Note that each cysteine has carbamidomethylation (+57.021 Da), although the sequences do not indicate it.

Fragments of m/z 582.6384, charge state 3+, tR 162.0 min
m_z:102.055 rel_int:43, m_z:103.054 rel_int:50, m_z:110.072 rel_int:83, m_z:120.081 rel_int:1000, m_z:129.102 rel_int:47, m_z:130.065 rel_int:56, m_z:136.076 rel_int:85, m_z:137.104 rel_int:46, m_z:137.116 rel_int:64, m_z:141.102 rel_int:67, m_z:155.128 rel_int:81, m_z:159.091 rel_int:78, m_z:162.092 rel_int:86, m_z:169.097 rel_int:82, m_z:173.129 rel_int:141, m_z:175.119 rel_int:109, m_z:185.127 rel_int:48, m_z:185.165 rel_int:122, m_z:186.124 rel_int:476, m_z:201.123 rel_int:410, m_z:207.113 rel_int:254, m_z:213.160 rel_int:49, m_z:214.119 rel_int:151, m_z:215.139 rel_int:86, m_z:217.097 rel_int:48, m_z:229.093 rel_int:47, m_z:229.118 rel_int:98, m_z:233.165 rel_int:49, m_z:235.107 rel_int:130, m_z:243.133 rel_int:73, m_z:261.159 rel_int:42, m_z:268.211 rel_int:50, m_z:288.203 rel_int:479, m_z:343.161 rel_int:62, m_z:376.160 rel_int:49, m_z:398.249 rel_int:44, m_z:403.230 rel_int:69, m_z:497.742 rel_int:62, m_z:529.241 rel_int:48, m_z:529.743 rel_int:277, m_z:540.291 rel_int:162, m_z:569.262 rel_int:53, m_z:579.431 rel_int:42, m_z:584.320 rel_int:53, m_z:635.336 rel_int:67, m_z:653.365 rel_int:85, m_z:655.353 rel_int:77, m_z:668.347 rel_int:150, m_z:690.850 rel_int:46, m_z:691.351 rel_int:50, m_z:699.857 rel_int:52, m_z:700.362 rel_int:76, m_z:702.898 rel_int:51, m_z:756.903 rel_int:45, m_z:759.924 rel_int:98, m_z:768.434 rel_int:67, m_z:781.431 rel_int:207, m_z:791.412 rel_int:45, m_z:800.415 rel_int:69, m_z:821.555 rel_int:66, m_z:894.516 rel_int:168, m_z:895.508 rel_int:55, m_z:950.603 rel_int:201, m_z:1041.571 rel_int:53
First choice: FSLENNFLLQHN[Deamidated]IR
Chance of being right: 99%
Molecular formula: C79H120N22O23
Calculated mass: 1744.8897 Da
Error: +2.1 ppm
Organism: Homo sapiens
Neutral mass: 1744.893 Da
Order not shown by the fragments: F1-S2, N5-F7
Ions assigned:
- immonium E, 102.055
- immonium H, 110.072
- immonium F, 120.081
- int(SL-CO), 173.129
- y1, 175.119
- int(SL), 201.123
- a2, 207.113
- int(LE-CO), 215.139
- b2-H2O, 217.097
- int(NN), 229.093
- int(N[Deamidated]I), 229.118
- int(FL-CO), 233.165
- b2, 235.107
- int(LE), 243.133
- int(FL), 261.159
- y2, 288.203
- int(NNF), 376.160
- y3, 403.230
- y4, 540.291
- y10++, 635.336
- y5, 668.347
- y11-H2O++, 690.850
- y11-NH3++, 691.351
- y11++, 699.857
- y11++ M+1, 700.362
- y6, 781.431
- y7, 894.516

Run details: Biological source: Homo sapiens. Sample details: material: formalin-fixed paraffin-embedded tumor tissue; clinical group: diffuse large B-cell lymphoma; mixed: patient tumor and super-SILAC cell line standard; extract: tryptic peptides, strong anion exchange fractionation. Digestion enzyme: trypsin. Fragmentation technique: HCD.